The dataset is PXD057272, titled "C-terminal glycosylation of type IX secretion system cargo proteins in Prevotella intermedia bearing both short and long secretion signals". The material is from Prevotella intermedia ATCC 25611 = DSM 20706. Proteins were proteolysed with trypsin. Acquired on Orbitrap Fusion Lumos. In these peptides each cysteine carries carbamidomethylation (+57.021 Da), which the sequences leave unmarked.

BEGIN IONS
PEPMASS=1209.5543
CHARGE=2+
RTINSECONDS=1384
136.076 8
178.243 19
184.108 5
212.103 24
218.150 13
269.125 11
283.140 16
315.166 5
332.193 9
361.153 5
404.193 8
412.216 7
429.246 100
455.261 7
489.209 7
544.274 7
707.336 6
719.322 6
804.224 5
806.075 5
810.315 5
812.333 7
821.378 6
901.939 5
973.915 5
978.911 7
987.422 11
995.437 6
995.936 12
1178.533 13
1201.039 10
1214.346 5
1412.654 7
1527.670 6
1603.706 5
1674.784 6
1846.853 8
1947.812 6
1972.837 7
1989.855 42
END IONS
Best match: [Delta:H(2)C(2)]-QGGYGQQGGYRPHNANYDPNAK
Confidence: probable
Calculated mass: 2417.0897 Da
Mass error: +1.8 ppm
Bonds covered: 11 of 21
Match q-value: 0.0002
Measured neutral mass: 2417.094 Da
Order not shown by the fragments: Q1-G2, Y4-G5, Q6-R11, P12-H13, N14-A15, A21-K22
Assignments: 136.076 immonium Y, 184.108 a2, 212.103 b2, 218.150 y2, 269.125 b3, 283.140 int(PNA), 315.166 y3-NH3, 332.193 y3, 412.216 y4-NH3, 429.246 y4, 489.209 b5, 544.274 y5, 707.336 y6, 821.378 y7, 995.437 b18²⁺, 995.936 b18²⁺ iso1, 1178.533 b11, 1201.039 precursor-NH3²⁺, 1412.654 b13, 1972.837 b18-NH3, 1989.855 b18